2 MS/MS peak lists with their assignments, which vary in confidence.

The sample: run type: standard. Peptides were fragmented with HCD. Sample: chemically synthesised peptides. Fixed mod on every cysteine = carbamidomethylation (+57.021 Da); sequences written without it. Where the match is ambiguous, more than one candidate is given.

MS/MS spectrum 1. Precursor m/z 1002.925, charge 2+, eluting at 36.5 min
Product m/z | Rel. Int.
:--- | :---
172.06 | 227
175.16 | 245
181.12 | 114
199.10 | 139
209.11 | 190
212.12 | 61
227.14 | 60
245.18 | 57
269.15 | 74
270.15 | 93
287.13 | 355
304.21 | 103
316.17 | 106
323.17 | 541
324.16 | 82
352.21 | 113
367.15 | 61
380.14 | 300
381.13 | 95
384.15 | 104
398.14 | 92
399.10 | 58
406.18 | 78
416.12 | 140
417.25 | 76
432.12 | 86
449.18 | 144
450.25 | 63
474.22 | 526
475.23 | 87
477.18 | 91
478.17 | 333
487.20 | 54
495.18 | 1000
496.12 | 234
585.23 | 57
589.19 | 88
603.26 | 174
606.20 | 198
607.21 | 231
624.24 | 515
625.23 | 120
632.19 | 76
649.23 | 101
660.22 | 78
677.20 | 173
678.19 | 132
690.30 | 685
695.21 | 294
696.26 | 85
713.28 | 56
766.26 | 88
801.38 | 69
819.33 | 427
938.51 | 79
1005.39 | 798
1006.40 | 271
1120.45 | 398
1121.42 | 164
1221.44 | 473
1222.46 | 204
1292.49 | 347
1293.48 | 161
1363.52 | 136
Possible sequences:
* EPNGDEAATDWESEGLER (about even)
Labelled peaks:
y2-17 287.13
y3 417.25
b5-18 495.18
b7 713.28
y7-18 801.38

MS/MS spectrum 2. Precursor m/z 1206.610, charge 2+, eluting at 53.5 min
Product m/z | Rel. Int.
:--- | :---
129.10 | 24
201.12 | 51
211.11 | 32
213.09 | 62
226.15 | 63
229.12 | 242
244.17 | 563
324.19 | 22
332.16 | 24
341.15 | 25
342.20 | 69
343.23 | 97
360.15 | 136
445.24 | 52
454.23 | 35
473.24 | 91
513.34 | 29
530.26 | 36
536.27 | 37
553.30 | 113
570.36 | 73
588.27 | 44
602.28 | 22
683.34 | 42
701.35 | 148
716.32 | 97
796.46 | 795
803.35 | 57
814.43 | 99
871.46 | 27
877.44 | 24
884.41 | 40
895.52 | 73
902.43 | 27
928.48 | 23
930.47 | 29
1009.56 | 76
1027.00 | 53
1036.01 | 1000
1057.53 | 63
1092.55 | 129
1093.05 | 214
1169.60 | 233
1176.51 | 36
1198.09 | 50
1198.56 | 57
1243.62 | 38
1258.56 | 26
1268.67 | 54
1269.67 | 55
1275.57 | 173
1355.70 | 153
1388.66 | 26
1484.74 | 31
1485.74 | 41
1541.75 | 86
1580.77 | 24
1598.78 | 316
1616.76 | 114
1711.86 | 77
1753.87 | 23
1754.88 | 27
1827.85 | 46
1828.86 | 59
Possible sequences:
* EVIPDFLGGESVCNVPEGGLVPK (almost certain)
Labelled peaks:
y1-18 129.10
a2 201.12
b2-18 211.11
internal PD 213.09
y2-18 226.15
b2 229.12
y2 244.17
b3-18 324.19
internal PEGG 341.15
b3 342.20
y3 343.23
internal PDF 360.15
internal PEGGL 454.23
internal IPDF 473.24
y5 513.34
internal PDFLG 530.26
b5-18 536.27
internal PEGGLV 553.30
y6 570.36
b6-18 683.34
b6 701.35
y8 796.46
b7 814.43
b8 871.46
y9 895.52
b9 928.48
y10 1009.56
y20-18(2+) 1027.00
y20(2+) 1036.01
b10 1057.53
y21(2+) 1092.55
y21(2+) 13C 1093.05
y11 1169.60
parent-17(2+) 1198.09
b12 1243.62
y12 1268.67
y12 13C 1269.67
y13 1355.70
y14 1484.74
y14 13C 1485.74
y15 1541.75
y16-18 1580.77
y16 1598.78
b15 1616.76
y17 1711.86